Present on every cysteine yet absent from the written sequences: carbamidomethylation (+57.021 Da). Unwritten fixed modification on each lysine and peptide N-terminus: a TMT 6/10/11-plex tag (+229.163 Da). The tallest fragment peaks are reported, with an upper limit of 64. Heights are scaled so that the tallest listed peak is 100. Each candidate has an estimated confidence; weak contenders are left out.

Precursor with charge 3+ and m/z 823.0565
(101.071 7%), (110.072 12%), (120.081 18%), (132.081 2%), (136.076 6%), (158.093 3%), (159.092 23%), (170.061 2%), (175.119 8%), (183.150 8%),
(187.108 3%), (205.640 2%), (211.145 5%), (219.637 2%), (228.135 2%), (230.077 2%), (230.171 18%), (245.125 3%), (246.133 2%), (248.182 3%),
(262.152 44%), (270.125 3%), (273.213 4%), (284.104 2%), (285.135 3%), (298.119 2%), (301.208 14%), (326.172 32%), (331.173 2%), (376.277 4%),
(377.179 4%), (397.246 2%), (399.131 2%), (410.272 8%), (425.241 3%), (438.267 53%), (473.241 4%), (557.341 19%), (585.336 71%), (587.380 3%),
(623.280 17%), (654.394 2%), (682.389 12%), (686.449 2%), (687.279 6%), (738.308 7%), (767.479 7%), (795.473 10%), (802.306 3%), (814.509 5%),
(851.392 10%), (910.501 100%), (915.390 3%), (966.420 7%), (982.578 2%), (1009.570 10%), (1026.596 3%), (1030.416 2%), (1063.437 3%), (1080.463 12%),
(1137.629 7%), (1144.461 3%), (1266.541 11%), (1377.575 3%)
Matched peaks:
910.501,b6
585.336,b3
438.267,b2
262.152,y2
326.172,internal PLD
159.092,imm(W)
557.341,a3
230.171,tag ion
120.081,imm(F)
623.280,y5-CH4SO
301.208,b1
110.072,imm(H)
682.389,b4
1080.463,y9-CH4SO
1266.541,y10-CH4SO
795.473,b5
1009.570,b7
851.392,y7-CH4SO
410.272,a2
183.150,internal PL-CO
175.119,y1
101.071,imm(Q)
966.420,y8-CH4SO
767.479,a5
738.308,y6-CH4SO
1137.629,b8
687.279,y5
136.076,imm(Y)
211.145,internal PL
473.241,internal FPLD
377.179,y3
273.213,a1
802.306,y6
915.390,y7
1144.461,y9
285.135,internal HF
245.125,y2-NH3
158.093,y1-NH3
425.241,internal PLDV
219.637,b2²⁺
1030.416,y8
228.135,internal VQ
230.077,internal ND
654.394,a4
Top hit: AHFPLDVQWNDLDYM(+15.99)DSR
Confidence in the match: 99%
Also possible: none found
Modifications: oxidation on M15 | Calculated monoisotopic mass: 2466.1477 Da | Intensity explained: 92% | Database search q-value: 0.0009 | From protein: Lysosomal alpha-glucosidase (GAA, P10253) | Taxon: Homo sapiens | Neutral mass: 2466.148 Da | Order not fixed by the main ion series: Y14-M15

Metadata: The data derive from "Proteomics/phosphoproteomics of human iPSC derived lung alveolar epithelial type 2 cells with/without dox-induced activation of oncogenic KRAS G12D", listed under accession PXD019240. Organism(s): Homo sapiens. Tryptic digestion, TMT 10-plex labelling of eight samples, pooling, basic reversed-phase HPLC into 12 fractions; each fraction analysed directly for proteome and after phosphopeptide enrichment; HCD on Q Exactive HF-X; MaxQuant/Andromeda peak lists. Sample conditions: strain: iPSC line with NKX2-1 GFP and SFTPC tdTomato reporters; material: iPSC-derived alveolar epithelial type 2 cells; genotype: doxycycline-inducible KRAS G12D in AAVS1; extract: whole proteome; tmt mix: doxycycline vs vehicle. The protein sample was treated with trypsin for digestion. Acquisition instrument: Q Exactive HF-X. Multiply charged fragments may be listed at their singly charged m/z, since the data were charge-deconvoluted.